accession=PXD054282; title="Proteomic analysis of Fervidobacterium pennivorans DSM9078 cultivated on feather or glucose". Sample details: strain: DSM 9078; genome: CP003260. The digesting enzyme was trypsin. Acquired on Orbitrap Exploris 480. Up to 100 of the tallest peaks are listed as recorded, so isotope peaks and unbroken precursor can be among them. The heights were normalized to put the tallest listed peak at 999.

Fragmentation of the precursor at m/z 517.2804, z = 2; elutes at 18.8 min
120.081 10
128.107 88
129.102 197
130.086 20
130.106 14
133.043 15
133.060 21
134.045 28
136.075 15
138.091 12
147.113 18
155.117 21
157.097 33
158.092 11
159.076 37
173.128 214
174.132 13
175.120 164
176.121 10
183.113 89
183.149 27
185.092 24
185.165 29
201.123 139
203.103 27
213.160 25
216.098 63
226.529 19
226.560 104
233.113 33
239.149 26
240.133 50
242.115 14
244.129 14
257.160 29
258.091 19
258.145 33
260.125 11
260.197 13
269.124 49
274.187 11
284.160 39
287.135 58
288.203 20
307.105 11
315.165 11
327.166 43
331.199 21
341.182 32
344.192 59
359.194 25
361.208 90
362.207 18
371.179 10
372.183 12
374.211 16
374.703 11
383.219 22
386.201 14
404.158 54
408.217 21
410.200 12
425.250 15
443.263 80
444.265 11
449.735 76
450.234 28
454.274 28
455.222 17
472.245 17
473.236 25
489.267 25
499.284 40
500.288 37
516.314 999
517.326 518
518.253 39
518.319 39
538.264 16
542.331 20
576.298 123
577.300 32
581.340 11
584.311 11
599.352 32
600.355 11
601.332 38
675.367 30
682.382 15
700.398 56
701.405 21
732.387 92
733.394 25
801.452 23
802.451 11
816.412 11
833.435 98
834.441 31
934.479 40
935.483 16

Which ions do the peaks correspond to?
134.045: y1; 233.113: y2; 361.208: y3; 489.267: y4; 576.298: y5; 675.367: y6; 732.387: y7; 833.435: y8; 934.479: y9; 201.123: b2; 359.194: b4; 801.452: b8; 816.412: y8-NH3; 408.217: y8-H2O 2+; 183.113: b2-H2O; 284.160: b3-H2O; 341.182: b4-H2O; 173.128: a2; 331.199: a4; 240.133: internal TGV-H2O; 242.115: internal TTG-H2O; 244.129: internal GVS; 258.145: internal TGV; 260.125: internal TTG; 315.165: internal VSQ; 344.192: internal SQK; 443.263: internal VSQK; 174.132: a2 iso1; 444.265: internal VSQK iso1; 577.300: y5 iso1; 733.394: y7 iso1; 802.451: b8 iso1; 834.441: y8 iso1; 935.483: y9 iso1

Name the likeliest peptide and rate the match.
* VTTGVSQKVD, 99%

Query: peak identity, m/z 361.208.
The identity of the m/z 361.208 peak is y3: the last 3 residues (KVD), charge 1+.